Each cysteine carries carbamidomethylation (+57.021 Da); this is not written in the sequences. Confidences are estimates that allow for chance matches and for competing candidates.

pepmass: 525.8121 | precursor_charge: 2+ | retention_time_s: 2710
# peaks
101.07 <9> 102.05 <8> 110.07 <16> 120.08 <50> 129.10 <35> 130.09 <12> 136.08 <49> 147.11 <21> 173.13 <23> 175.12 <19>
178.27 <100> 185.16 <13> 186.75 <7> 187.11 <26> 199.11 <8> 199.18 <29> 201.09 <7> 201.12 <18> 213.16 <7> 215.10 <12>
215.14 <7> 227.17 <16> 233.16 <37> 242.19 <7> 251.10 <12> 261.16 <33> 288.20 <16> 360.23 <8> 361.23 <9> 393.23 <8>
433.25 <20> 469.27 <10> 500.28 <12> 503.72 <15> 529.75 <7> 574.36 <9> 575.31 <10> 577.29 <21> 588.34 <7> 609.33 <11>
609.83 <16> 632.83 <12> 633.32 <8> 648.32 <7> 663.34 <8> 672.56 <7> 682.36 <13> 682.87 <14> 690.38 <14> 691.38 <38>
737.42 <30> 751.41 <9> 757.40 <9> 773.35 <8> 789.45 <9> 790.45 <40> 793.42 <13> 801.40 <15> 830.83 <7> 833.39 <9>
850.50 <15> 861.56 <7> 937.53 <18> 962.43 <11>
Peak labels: {"147.11": "y1 +K", "574.36": "y5", "737.42": "y6 +Y", "850.50": "y7 +I", "937.53": "y8 +S", "469.27": "y8^2", "201.12": "b2 +LS", "663.34": "b6", "129.10": "y1-18", "130.09": "y1-17", "173.13": "a2", "136.08": "Imm-Y"}
ID: LSIYDALKK
Confidence: near certain
Chemical formula: C49H83N11O14 | Mass error: -2.3 ppm | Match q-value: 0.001 | Protein: Plectin (PLEC, A0A8I5N612) | Position in protein: 3157-3165 | Residues the ladder does not order: D5-A6, L7-K8
Looks chimeric with: FLVIGSAGTGK (2+), giving b2 261.16, b3 360.23, y7 577.29, y8 690.38, y9 789.45

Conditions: Experimental condition: organism: Papio (baboon). Proteins were subjected to digestion with trypsin. MS instrument: Orbitrap Fusion Lumos | fragmentation: HCD.